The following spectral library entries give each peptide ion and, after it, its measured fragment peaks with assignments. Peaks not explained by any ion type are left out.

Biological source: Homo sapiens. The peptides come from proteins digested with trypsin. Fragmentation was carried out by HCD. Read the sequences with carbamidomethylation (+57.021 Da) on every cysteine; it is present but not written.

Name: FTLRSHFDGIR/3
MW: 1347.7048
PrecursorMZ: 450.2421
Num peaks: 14
110.072 17 imm(H)
120.081 100 imm(F)
158.092 5 y1-17
175.119 22 y1
187.144 5 int(TL-28)
197.129 3 int(TL-18)
215.140 3 int(TL)
221.129 7 a2
345.224 27 y3
460.247 9 y4
550.804 12 y9(2+)
601.326 19 y10(2+)
607.319 10 y5
742.404 3 b6
Match probability: 99%

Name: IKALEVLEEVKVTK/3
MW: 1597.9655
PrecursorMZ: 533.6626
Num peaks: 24
102.055 10 imm(E)
129.102 100 y1-18
130.086 8 y1-17
147.112 12 y1
242.186 7 b2
248.160 7 y2
314.171 12 int(ALE)
342.203 4 int(LEV)
347.229 5 y3
413.241 5 int(ALEV)
473.284 4 y8(2+)
475.323 6 y4
495.968 5 y13(3+)
522.814 4 y9(2+)
574.393 5 y5
654.416 9 b6
679.401 8 y12(2+)
703.434 9 y6
743.444 6 y13(2+)
814.456 3 y7-18
832.475 16 y7
945.560 12 y8
1044.623 7 y9
1173.666 5 y10
Match probability: 99%

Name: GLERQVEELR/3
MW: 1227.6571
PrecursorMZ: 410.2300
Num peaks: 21
102.055 12 imm(E)
143.118 100 a2
158.093 9 y1-17
171.113 15 b2
175.119 39 y1
271.177 4 y2-17
286.151 8 int(ER)
288.203 42 y2
414.211 4 int(ERQ)
417.246 23 y3
456.255 9 b4
456.748 5 y7-17(2+)
465.262 21 y7(2+)
520.779 20 y8-18(2+)
521.276 22 y8-17(2+)
528.276 5 y4-18
529.783 61 y8(2+)
546.290 30 y4
584.316 10 b5
645.356 8 y5
756.389 4 y6-17
Match probability: 90%

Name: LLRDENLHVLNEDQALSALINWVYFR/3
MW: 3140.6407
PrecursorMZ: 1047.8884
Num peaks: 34
110.071 59 imm(H)
175.118 18 y1
322.187 15 y2
485.249 33 y3
496.268 98 b8(2+)
545.802 68 b9(2+)
584.316 22 y4
602.345 23 b10(2+)
659.366 25 b11(2+)
723.888 29 b12(2+)
770.394 24 y5
781.400 52 b13(2+)
826.475 17 a7
836.919 15 b14-17(2+)
845.428 80 b14(2+)
854.468 60 b7
872.439 18 b15-17(2+)
880.946 92 b15(2+)
884.438 58 y6
937.486 45 b16(2+)
971.993 21 b17-18(2+)
991.528 41 b8
997.522 59 y7
1007.517 29 b18-18(2+)
1016.524 21 b18(2+)
1073.066 18 b19(2+)
1090.596 45 b9
1110.605 47 y8
1181.641 45 y9
1203.678 22 b10
1268.675 100 y10
1381.757 46 y11
1452.799 28 y12
1580.855 16 y13
Match probability: 99%